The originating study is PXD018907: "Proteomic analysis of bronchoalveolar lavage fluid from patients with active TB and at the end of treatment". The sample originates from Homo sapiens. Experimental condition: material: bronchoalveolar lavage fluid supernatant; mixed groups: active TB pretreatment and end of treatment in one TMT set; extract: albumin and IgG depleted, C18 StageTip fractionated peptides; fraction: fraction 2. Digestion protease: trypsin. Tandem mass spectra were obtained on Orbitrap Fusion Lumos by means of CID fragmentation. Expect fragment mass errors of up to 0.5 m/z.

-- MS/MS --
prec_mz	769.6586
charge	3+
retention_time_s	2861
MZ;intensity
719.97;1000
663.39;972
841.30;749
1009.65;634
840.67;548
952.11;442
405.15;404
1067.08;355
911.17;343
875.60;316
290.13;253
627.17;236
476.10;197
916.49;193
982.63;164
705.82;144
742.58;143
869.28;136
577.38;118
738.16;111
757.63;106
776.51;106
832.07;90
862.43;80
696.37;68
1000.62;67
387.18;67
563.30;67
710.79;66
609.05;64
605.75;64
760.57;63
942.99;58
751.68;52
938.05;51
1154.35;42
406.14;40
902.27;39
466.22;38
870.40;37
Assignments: {"719.97": "b10++", "663.39": "b9++", "841.30": "b12++", "1009.65": "b15++", "952.11": "b14++", "405.15": "y3+", "1067.08": "b16++", "290.13": "y2+", "627.17": "y5+", "476.10": "y4+", "916.49": "b13++", "869.28": "y7+", "577.38": "b7++", "738.16": "y6-H2O+", "776.51": "b11++", "832.07": "b12-H2O++", "696.37": "b4+", "1000.62": "b15-H2O++", "387.18": "y3-H2O+", "710.79": "b10-H2O++", "605.75": "b8++", "942.99": "b14-H2O++", "1154.35": "y10+", "406.14": "y3+ isotope", "466.22": "b2+", "870.40": "y7+ isotope"}
Possible peptides:
  (tmt)-VHTEC(cam)C(cam)HGDLLEC(triox)ADDR (highly likely)
PTMs: a TMT 6/10/11-plex tag on the N-terminus, carbamidomethylation on C5, carbamidomethylation on C6 and trioxidation on C13
Molecular formula: C87[13C]4H144N27[15N]O36S3
Theoretical neutral mass: 2305.9565 Da
Precursor error: -1.1 ppm
Intensity explained: 75%
Cleavages seen: 12 of 16
Source protein: Albumin (ALB, P02768)
Residues: 265-281
Organism: Homo sapiens
Observed mass: 2305.954 Da